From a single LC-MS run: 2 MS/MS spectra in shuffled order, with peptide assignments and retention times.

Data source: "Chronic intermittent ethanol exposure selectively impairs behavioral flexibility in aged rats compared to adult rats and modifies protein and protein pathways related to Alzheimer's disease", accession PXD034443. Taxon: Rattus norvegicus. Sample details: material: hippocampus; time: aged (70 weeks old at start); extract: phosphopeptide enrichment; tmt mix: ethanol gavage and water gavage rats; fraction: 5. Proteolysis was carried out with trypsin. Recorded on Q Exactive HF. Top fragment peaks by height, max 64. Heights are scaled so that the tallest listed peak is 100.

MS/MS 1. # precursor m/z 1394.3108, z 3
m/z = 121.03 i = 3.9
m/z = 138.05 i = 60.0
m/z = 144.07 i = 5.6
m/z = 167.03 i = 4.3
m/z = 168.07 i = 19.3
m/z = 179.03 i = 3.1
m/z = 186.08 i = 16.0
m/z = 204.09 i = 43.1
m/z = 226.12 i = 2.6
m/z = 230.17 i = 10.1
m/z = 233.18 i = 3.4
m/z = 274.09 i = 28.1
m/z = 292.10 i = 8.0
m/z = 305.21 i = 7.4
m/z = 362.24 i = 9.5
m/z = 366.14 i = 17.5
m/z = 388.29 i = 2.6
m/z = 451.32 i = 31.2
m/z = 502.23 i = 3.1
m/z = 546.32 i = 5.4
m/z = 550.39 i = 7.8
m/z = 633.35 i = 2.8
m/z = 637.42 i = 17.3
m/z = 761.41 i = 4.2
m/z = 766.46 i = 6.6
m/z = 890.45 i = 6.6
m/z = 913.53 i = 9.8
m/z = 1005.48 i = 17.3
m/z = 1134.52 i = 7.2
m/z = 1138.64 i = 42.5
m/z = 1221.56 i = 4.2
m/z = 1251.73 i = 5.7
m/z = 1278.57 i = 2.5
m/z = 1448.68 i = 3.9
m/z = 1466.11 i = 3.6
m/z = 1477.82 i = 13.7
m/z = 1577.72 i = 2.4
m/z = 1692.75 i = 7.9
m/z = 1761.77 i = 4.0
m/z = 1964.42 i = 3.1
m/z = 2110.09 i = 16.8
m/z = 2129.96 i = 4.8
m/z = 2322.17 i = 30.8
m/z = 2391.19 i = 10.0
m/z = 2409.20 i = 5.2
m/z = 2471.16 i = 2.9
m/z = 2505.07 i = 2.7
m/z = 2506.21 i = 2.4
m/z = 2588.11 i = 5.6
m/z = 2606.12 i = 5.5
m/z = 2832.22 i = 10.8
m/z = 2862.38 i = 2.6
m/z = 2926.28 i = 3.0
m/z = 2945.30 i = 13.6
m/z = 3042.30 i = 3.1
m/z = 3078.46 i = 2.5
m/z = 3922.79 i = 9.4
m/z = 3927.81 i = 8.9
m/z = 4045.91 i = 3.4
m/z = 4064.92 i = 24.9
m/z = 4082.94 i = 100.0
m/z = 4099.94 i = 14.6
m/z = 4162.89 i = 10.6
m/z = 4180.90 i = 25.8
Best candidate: [TMTpro]-GPSSQEDESGGIEDS[Phospho]PDRGAC[Carbamidomethyl]STPELPQFESVK[TMTpro], probability 98%
Matched peaks: {"y7": 1138.64, "y1": 451.32, "y18": 2322.17, "p": 4180.90, "b7": 1005.48, "y3": 637.42, "y16": 2110.09, "y10": 1477.82, "b26-H3PO4": 2945.30, "b25-H3PO4": 2832.22, "y19-H3PO4": 2391.19, "y5": 913.53, "b1": 362.24, "b14": 1692.75, "y2": 550.39, "tag ion": 305.21, "b8": 1134.52, "y4": 766.46, "b6": 890.45, "y8": 1251.73, "b23-H3PO4": 2606.12, "b3": 546.32, "b18-H3PO4": 2129.96, "b5": 761.41, "b9": 1221.56, "b15-H3PO4": 1761.77, "b12": 1448.68, "int. PQFE": 502.23, "y19-H2O": 2471.16, "b4": 633.35, "b22-H3PO4": 2505.07, "y24-H3PO4": 2862.38, "int. PQ": 226.12, "y26-H3PO4": 3078.46, "b10": 1278.57, "b13": 1577.72, "y20-H3PO4": 2506.21}
Eluted at 94.5 min

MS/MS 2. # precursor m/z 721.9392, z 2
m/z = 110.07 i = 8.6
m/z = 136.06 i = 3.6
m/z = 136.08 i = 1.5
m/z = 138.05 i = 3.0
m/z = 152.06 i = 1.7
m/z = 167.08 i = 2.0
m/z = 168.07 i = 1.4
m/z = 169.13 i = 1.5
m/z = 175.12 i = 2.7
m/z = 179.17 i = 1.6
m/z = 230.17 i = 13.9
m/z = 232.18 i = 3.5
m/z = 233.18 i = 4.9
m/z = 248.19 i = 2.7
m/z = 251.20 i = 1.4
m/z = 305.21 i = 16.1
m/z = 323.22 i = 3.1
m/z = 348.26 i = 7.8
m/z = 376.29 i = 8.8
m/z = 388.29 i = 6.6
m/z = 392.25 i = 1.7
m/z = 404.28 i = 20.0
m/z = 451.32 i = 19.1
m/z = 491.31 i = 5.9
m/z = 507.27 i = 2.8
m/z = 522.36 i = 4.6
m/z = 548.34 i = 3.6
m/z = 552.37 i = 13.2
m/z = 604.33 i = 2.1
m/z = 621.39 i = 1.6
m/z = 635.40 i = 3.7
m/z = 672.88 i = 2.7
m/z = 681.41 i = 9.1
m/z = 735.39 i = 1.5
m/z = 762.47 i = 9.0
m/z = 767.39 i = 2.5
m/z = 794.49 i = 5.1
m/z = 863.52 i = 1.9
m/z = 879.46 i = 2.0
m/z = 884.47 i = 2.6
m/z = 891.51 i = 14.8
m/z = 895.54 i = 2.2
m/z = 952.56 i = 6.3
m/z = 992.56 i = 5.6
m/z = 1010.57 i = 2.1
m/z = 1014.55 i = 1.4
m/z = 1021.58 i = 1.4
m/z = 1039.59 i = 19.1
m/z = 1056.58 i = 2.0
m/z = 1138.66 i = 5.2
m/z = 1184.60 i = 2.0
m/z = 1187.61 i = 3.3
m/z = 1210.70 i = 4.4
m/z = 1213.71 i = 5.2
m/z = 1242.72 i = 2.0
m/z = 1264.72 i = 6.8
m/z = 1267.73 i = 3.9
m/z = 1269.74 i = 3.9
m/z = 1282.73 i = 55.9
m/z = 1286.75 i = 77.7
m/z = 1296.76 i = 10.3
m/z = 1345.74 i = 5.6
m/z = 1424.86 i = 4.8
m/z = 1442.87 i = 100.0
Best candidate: [TMTpro]-VSGTLETK[TMTpro], probability 99%
Matched peaks: {"p": 1442.87, "b1": 404.28, "y1": 451.32, "y7": 1039.59, "tag ion": 305.21, "b6": 891.51, "y2": 552.37, "y3": 681.41, "b5": 762.47, "a1": 376.29, "y6": 952.56, "b2": 491.31, "b7": 992.56, "y4": 794.49, "b3": 548.34, "y5": 895.54, "a6": 863.52, "y7-H2O": 1021.58}
Eluted at 60.9 min